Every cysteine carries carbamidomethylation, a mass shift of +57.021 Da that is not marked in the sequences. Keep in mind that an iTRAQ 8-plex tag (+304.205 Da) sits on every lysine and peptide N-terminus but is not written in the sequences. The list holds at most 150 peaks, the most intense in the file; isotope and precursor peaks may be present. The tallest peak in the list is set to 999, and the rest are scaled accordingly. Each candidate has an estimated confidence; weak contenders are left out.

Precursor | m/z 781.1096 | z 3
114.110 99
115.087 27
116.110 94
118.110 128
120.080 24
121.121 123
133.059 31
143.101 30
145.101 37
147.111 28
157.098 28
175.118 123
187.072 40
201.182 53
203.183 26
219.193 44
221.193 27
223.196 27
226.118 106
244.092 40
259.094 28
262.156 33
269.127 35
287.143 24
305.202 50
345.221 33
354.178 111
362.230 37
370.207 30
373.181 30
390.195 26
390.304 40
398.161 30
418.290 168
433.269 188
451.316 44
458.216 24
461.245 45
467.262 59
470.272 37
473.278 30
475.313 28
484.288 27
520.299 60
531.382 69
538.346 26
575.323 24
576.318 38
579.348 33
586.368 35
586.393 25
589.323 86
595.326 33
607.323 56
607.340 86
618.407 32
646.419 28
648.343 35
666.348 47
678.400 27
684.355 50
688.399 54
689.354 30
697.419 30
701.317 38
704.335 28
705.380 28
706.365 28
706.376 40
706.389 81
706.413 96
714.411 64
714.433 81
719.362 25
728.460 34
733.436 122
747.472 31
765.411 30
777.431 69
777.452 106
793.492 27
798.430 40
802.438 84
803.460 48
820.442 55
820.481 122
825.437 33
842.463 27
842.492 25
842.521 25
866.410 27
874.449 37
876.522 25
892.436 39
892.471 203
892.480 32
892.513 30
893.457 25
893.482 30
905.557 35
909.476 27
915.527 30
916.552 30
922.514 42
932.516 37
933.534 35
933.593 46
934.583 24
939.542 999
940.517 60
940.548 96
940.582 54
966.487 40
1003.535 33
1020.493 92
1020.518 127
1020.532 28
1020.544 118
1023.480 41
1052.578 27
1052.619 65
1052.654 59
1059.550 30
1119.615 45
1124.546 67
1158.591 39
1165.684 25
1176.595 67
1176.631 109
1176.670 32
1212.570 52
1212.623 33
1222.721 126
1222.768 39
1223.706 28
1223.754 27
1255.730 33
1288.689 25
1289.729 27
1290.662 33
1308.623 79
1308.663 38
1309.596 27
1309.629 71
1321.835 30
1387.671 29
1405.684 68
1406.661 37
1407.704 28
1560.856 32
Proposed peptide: QSSVADQVGLLPQQLQAVR
P(correct): 99%
Other possibilities: nothing close
PTMs: only the fixed ones
Molecular formula: C94[13C]7H173N30[15N]O32
Calculated mass: 2340.3068 Da
Precursor error: +0.1 ppm
Cleavages seen: 17 of 18
From protein: SUN domain-containing protein (SUN2, A0ABI7YQ98)
Neutral mass: 2340.307 Da
Stretches of unproven order: A17-V18
Labelled peaks: 114.110 tag reporter, 116.110 tag reporter, 118.110 tag reporter, 121.121 tag reporter, 157.098 internal-VG, 175.118 y1+, 187.072 internal-AD, 226.118 internal-PQ, 244.092 internal-DQ, 345.221 y3+, 354.178 internal-PQQ, 370.207 internal-QQL, 433.269 b1+, 467.262 internal-LPQQ, 470.272 y8++, 473.278 y4+, 520.299 b2+, 579.348 a3+, 586.368 y5+, 589.323 b3-H2O+, 607.340 b3+, 688.399 b4-H2O+, 706.413 b4+, 714.433 y6+, 777.431 b5+, 842.492 y7+, 874.449 b6-H2O+, 892.471 b6+, 922.514 y8-NH3+, 939.542 y8+, 940.548 y8+ isotope, 1020.518 b7+, 1052.619 y9+, 1119.615 b8+, 1158.591 b9-H2O+, 1165.684 y10+, 1176.631 b9+, 1222.721 y11+

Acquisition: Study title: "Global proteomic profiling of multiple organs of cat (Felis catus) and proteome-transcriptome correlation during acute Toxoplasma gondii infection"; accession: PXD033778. The sample under study is from Felis catus. Sample conditions: time: 7 days post-infection. The protease used was trypsin. Measured on TripleTOF 5600.